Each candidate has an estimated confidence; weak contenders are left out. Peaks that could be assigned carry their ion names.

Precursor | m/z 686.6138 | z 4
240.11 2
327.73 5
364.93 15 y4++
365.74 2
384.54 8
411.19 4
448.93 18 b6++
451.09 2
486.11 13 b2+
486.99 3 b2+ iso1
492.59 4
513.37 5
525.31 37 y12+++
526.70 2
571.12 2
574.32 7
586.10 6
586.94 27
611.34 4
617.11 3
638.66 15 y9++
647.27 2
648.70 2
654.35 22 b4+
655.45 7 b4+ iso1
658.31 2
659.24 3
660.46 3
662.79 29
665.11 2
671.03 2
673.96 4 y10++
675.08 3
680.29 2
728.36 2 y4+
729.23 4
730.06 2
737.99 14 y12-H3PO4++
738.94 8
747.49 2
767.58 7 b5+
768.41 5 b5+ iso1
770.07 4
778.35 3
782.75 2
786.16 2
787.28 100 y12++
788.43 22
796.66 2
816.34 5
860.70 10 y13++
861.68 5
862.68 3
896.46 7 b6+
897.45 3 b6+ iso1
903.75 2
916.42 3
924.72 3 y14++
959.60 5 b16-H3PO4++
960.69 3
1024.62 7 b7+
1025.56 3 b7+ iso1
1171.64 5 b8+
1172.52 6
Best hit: [TMT6plex]-QQPALEQFPEAAAHST[Phospho]PVK[TMT6plex]R (70%) or [TMT6plex]-QQPALEQFPEAAAHS[Phospho]TPVK[TMT6plex]R (30%)
Observed mass: 2742.426 Da

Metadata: Organism of origin: Mus musculus. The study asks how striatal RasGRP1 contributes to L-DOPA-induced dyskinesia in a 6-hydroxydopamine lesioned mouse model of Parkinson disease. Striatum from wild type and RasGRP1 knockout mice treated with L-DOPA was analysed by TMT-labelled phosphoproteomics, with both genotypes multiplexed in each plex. Sample details: material: striatum; treatment: L-DOPA; extract: phosphopeptide enrichment (Fe-NTA). The peptides result from digestion with trypsin. The instrument was Orbitrap Fusion, and the fragmentation method was CID. Fragment m/z values are accurate only to about 0.5.